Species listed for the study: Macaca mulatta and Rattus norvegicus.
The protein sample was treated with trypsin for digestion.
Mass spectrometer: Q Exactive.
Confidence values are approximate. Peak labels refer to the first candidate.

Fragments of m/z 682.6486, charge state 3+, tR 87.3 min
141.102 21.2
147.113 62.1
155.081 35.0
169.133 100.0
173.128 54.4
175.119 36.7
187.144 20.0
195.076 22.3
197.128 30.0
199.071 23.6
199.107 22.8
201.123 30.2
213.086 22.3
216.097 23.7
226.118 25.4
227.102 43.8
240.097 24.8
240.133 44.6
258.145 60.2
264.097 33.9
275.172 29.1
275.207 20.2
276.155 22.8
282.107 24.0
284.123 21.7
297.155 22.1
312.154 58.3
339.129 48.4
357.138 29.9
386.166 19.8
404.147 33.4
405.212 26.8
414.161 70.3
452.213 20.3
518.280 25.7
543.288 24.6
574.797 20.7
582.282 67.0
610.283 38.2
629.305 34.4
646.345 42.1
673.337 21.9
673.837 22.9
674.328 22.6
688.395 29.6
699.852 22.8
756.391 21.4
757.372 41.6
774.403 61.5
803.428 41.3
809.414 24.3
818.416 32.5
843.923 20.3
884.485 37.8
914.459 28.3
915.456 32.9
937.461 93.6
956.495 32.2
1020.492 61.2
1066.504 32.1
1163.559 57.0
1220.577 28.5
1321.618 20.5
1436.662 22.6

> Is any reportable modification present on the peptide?
Yep: cyclisation to pyroglutamate on the N-terminus.

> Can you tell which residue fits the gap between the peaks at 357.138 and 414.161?
Delta = 57.023; match: glycine (G) (residue mass 57.021).

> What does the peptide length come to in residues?
Length: 19 residues.

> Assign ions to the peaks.
147.113 y(1) +K | 276.155 y(2) +E | 518.280 y(4) +EL | 646.345 y(5) +Q | 774.403 y(6) +Q | 937.461 y(7) +Y | 1066.504 y(8) +E | 1163.559 y(9) +P | 582.282 y(9)(2+) | 1220.577 y(10) +G | 1321.618 y(11) +T | 1436.662 y(12) +D | 213.086 b(2) +[-17.0265]-QT | 357.138 b(4) +SG | 414.161 b(5) +G | 610.283 b(7) +PV | 258.145 y(2)-18 | 756.391 y(6)-18 | 757.372 y(6)-17 | 195.076 b(2)-18 | 282.107 b(3)-18 | 339.129 b(4)-18 | 386.166 a(5) | 155.081 internal GP | 169.133 internal PV-28 | 197.128 internal PV | 199.107 internal PE-28 | 227.102 internal PE | 284.123 internal GPE | 312.154 internal PVD

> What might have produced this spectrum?
- [-17.0265]-QTSGGPVDTGPEYQQELEK, 0.99

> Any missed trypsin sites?
No.

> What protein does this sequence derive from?
ATP synthase peripheral stalk subunit F6, mitochondrial (ATP5PF, F7E138, Macaca mulatta), residues 63 to 81; number of other genes with the same peptide: 1.

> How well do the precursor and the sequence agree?
The calculated m/z is 682.6481, so the error is +0.7 ppm.